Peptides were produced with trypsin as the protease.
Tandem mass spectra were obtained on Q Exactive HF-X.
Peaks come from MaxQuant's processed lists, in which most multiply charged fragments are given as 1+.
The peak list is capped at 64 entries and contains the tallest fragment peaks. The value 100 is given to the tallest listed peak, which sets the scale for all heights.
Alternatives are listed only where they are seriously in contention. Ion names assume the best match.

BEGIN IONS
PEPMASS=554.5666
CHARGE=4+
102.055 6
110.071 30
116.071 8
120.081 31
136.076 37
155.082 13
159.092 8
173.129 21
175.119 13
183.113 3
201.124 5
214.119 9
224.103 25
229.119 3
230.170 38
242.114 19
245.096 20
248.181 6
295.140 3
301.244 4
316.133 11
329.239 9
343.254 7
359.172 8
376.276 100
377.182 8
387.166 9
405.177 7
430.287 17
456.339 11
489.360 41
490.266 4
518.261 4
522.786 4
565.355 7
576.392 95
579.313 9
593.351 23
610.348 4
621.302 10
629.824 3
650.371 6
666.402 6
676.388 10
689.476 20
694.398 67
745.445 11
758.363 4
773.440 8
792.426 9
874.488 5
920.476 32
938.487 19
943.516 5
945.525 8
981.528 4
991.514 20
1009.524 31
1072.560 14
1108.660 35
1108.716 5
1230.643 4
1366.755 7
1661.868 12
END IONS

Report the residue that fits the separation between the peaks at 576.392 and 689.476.
The interval measures 113.084 and matches leucine or isoleucine (L/I), residue mass 113.084.

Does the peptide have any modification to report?
Yep: a TMT 6/10/11-plex tag on the N-terminus, oxidation on M6 and a TMT 6/10/11-plex tag on K16.

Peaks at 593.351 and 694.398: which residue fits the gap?
Difference 101.047, in line with threonine (T) (residue mass 101.048).

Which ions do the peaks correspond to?
376.276 = y1 | 489.360 = y2 | 576.392 = y3 | 689.476 = y4 | 329.239 = b1 | 430.287 = b2 | 593.351 = b3 | 694.398 = b4 | 938.487 = b6 | 1009.524 = b7 | 676.388 = b4-H2O | 773.440 = b5-H2O | 874.488 = b6-CH4SO | 920.476 = b6-H2O | 945.525 = b7-CH4SO | 991.514 = b7-H2O | 301.244 = a1 | 565.355 = a3 | 666.402 = a4 | 981.528 = a7 | 155.082 = int PG | 173.129 = int IS-CO | 183.113 = int IS-H2O | 201.124 = int IS | 224.103 = int PGS-H2O | 242.114 = int PGS | 245.096 = int PM[Oxidation] | 316.133 = int PM[Oxidation]A | 405.177 = int PGSY | 518.261 = int PGSYL | 136.076 = immonium Y | 230.170 = tag ion

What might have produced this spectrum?
[TMT6plex]-VTYTPM[Oxidation]APGSYLISIK[TMT6plex]
Conf.: firm, 99%

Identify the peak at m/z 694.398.
The signal at m/z 694.398 is annotated b4: the first 4 residues (VTYT), charge 1+.

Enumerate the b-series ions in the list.
b1, b2, b3, b4, b6 and b7.

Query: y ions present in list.
y1, y2, y3 and y4.

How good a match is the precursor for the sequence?
From the calculated m/z, 554.5667, an error of -0.1 ppm follows.